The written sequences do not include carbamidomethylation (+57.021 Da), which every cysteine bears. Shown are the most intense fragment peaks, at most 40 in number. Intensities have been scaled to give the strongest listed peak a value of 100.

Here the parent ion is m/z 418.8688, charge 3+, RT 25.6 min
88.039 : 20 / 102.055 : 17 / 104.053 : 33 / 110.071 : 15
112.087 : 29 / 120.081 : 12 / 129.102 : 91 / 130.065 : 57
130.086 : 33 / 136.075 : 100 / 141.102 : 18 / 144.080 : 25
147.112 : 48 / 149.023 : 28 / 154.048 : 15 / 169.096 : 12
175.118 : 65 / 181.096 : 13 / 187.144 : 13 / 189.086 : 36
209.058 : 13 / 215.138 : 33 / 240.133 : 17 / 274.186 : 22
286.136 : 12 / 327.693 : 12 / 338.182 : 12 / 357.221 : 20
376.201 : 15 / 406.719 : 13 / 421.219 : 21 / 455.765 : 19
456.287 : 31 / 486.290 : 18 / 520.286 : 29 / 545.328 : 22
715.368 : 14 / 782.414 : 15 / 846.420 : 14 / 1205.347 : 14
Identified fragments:
y1 +R 175.118
y2 +V 274.186
y3 +M[Oxidation] 421.219
y4 +V 520.286
y3-CH4SO 357.221
a2 189.086
E immonium 102.055
M immonium 104.053
R-NH3 immonium 112.087
Peptide candidates:
  SEKGWM[Oxidation]VM[Oxidation]VR - fairly confident, 90%
Modifications: oxidation on M6 and oxidation on M8; Error: -4.1 ppm; Intensity explained: 26%; Bonds covered: 4 of 9; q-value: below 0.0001; Precursor neutral mass: 1253.585 Da

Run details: The sample analysed here came from Nitrospira moscoviensis. Experimental condition: run type: fraction series; strain: M-1; genome: NZ_CP011801.1; material: cells; medium: NOB mineral salts medium with nitrite; setting: membrane bioreactor, steady state; extract: soluble protein fraction, high pH reversed-phase fractionated; fraction: high pH fraction 8. Digest: trypsin. The measurements were made on Q Exactive.